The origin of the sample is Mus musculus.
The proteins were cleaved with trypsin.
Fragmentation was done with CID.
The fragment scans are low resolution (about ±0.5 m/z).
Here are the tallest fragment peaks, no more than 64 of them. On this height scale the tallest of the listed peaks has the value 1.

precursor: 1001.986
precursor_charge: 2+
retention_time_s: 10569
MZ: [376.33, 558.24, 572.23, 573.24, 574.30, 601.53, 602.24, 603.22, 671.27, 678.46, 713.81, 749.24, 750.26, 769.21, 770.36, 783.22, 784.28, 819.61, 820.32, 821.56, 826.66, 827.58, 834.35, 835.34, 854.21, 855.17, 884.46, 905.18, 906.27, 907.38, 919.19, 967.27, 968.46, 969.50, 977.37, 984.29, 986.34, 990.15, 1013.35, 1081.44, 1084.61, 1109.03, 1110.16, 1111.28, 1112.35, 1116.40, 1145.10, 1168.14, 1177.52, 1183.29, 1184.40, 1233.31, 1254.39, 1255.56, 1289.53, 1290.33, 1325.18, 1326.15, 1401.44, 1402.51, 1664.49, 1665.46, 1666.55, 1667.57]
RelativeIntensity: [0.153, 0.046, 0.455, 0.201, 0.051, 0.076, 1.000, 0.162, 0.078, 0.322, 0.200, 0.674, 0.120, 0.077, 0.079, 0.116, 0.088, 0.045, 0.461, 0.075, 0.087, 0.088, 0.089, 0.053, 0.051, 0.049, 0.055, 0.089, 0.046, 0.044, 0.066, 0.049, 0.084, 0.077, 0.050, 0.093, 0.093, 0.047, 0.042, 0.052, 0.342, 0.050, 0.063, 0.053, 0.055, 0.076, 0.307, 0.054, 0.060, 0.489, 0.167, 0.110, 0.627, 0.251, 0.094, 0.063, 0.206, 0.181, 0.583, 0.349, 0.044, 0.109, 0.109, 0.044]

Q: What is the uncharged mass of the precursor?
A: Computed: 2001.957 Da. Method: (m/z − 1.00728) × 2.

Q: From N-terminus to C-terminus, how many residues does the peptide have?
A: Length: 15 residues.

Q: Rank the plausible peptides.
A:
#1 [+42.0106]-ADLS[+79.9663]FIEDAVAFPEK[+229.1629] (0.99)

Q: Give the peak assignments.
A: y1 at 376.33; y3 at 602.24; y4 at 749.24; y5 at 820.32; b6 at 769.21; b8 at 1013.35; b10 at 1183.29; b11 at 1254.39; b12 at 1401.44; b5-H3PO4 at 558.24; b6-H3PO4 at 671.27; b9-H3PO4 at 986.34; y3 isotope at 603.22; y4 isotope at 750.26; b10 isotope at 1184.40; b11 isotope at 1255.56; b12 isotope at 1402.51